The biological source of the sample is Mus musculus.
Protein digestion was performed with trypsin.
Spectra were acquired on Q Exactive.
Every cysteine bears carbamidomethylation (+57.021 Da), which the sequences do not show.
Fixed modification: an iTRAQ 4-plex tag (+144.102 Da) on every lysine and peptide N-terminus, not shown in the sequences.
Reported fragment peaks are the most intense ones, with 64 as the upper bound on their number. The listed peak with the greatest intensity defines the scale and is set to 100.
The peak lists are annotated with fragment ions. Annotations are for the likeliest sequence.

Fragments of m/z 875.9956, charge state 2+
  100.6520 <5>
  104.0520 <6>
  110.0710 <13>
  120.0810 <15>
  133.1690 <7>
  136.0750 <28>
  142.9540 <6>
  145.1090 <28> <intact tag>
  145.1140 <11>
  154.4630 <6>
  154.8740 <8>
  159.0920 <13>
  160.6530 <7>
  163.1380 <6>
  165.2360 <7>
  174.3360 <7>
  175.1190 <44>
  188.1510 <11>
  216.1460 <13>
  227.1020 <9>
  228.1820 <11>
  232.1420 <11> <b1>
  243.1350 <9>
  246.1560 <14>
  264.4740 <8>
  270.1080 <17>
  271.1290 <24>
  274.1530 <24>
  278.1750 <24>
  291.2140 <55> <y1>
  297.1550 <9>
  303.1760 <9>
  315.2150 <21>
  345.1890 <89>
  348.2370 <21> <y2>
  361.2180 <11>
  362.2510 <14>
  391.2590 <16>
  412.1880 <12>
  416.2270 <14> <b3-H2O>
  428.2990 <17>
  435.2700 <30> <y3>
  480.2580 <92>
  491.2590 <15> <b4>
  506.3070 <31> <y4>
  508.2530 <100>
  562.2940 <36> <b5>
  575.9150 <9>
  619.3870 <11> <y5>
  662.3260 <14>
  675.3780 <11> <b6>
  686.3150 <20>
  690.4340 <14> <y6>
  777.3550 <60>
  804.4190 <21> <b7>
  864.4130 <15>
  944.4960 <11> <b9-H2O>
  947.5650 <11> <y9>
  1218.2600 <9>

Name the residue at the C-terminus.
Lysine (K).

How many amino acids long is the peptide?
16 residues.

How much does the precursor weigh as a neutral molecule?
1749.977 Da [(m/z − 1.00728) × 2].

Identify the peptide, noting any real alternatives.
STTGALESAVAIASGK - 0.99

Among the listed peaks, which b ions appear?
b1, b4, b5, b6 and b7.

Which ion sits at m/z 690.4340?
At m/z 690.4340 the ion is y6, which denotes the last 6 residues (AIASGK), charge 1+.

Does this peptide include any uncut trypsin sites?
The peptide contains none.

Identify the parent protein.
Pro-cathepsin H (Ctsh, P49935), residues 143 to 158.